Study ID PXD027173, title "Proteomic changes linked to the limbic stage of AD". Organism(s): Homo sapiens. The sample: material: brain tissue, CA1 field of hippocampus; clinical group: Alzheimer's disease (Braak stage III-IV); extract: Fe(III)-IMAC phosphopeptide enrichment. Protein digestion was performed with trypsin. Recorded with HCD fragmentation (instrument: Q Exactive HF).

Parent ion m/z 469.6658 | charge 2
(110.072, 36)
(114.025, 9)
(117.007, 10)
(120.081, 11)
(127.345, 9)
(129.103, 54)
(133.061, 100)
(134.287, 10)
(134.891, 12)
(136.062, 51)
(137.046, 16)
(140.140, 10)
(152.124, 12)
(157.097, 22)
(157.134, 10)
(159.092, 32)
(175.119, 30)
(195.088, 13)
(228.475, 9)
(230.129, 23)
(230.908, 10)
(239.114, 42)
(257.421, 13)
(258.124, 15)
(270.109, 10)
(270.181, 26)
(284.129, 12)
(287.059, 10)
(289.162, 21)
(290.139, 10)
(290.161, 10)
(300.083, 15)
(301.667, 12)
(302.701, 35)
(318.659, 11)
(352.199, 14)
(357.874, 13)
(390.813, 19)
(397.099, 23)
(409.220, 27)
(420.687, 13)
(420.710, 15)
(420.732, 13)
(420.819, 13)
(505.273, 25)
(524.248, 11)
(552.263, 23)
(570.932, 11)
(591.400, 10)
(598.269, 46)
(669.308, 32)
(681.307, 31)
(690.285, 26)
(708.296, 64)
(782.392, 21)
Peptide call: HTLGDS(ph)DN, high
PTMs: phosphorylation on S6; Formula: C33H52N11O19P; Calculated mass: 937.3179 Da; Precursor mass error: -0.9 ppm; Intensity explained: 25%; Bond coverage: 5 of 7; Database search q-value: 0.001; Protein match: Ferritin heavy chain (FTH1, P02794); Location: 174-181; Species: Homo sapiens; Measured neutral mass: 937.317 Da; Termini: one end was not made by the enzyme; Stretches of unproven order: H1-T2, S6-D7
Fragment matches: 110.072: Imm-H, 133.061: y1, 239.114: b2, 352.199: b3, 409.220: b4, 524.248: b5, 708.296: b7-98